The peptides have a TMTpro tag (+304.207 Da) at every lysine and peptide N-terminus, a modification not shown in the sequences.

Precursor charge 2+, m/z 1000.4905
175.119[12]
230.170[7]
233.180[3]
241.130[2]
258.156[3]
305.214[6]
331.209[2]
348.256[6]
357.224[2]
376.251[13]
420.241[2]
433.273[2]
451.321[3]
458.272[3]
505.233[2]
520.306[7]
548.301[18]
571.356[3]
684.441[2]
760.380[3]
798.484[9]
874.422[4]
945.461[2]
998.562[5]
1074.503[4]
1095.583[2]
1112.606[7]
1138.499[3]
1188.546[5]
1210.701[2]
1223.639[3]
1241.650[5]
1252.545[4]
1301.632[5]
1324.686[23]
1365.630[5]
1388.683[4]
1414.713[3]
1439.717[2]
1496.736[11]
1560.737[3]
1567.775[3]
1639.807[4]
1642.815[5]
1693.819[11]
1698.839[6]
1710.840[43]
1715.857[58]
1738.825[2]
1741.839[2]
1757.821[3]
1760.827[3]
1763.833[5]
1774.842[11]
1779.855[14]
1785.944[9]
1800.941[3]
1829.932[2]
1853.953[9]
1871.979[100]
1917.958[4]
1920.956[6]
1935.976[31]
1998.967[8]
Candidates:
1) AGDM(ox)ENAENILTVM(ox)R (prob. 90%)
Monoisotopic mass: 1998.9675 Da; Mass error: -0.5 ppm; Share of listed intensity explained: 27%; Source protein: Leucine-rich PPR motif-containing protein, mitochondrial (LRPPRC, P42704); Protein positions: 245-259; Measured neutral mass: 1998.966 Da; Residues the ladder does not order: M4-E8, L11-M14
Annotated peaks: 175.119 = y1; 258.156 = y2-CH4SO; 305.214 = tag ion; 348.256 = a1; 357.224 = y3-CH4SO; 376.251 = b1; 433.273 = b2; 458.272 = y4-CH4SO; 520.306 = a3; 548.301 = b3; 571.356 = y5-CH4SO; 684.441 = y6-CH4SO; 760.380 = b5-CH4SO; 798.484 = y7-CH4SO; 874.422 = b6-CH4SO; 945.461 = b7-CH4SO; 998.562 = y9-CH4SO; 1074.503 = b8-CH4SO; 1112.606 = y10-CH4SO; 1138.499 = b8; 1188.546 = b9-CH4SO; 1241.650 = y11-CH4SO; 1252.545 = b9; 1301.632 = b10-CH4SO; 1365.630 = b10; 1388.683 = y12-CH4SO; 1414.713 = b11-CH4SO; 1560.737 = y14-CH4SO

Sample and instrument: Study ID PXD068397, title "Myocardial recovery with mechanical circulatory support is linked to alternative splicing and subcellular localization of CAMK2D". The sample originates from Homo sapiens. Proteolytic enzyme: trypsin. Recorded on Q Exactive HF-X. Charge deconvolution was applied to those fragments whose charge was readable.